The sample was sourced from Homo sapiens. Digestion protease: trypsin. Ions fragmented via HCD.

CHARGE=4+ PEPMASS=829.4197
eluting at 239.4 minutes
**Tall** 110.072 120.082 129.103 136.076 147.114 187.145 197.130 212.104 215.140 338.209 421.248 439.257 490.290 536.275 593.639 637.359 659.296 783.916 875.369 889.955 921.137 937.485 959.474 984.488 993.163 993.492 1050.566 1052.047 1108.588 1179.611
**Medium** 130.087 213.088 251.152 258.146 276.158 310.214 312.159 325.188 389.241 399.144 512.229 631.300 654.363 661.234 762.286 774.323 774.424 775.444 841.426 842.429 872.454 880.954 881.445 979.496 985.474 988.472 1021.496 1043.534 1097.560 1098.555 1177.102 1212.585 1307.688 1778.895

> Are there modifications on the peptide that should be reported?
Yes. On the peptide: cyclisation to pyroglutamate on the N-terminus and carbamidomethylation on C7.

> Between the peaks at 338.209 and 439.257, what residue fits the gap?
Subtraction gives 101.048, which matches the residue mass of threonine (T) (101.048).

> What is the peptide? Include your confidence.
[Gln->pyro-Glu]-QLLTDFC[Carbamidomethyl]THLPNLPDSTAKEIYHFTLEK 99%

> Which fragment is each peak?
110.072 → imm. H
120.082 → imm. F
129.103 → y1-H2O
130.087 → y1-NH3
136.076 → imm. Y
147.114 → y1
187.145 → int(LT-CO)
197.130 → a2
212.104 → int(PN)
213.088 → int(PD)
215.140 → int(LT)
251.152 → int(HL)
258.146 → y2-H2O
276.158 → y2
310.214 → a3
325.188 → int(LPN)
338.209 → b3
389.241 → y3
399.144 → int(C[Carbamidomethyl]TH)
421.248 → b4-H2O
439.257 → b4
490.290 → y4
512.229 → int(C[Carbamidomethyl]THL)
536.275 → b5-H2O
593.639 → y15^3
637.359 → y5
654.363 → y10^2
774.424 → y6
783.916 → y13^2
841.426 → y14^2
880.954 → y15-H2O^2
881.445 → y15-NH3^2
889.955 → y15^2
921.137 → y23^3
937.485 → y7
959.474 → y24^3
993.163 → y25^3
993.492 → y25^3 isotope
1043.534 → y18-NH3^2
1050.566 → y8
1052.047 → y18^2
1108.588 → y19^2
1179.611 → y9
1212.585 → b10
1778.895 → y15

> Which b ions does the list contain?
b3, b4 and b10.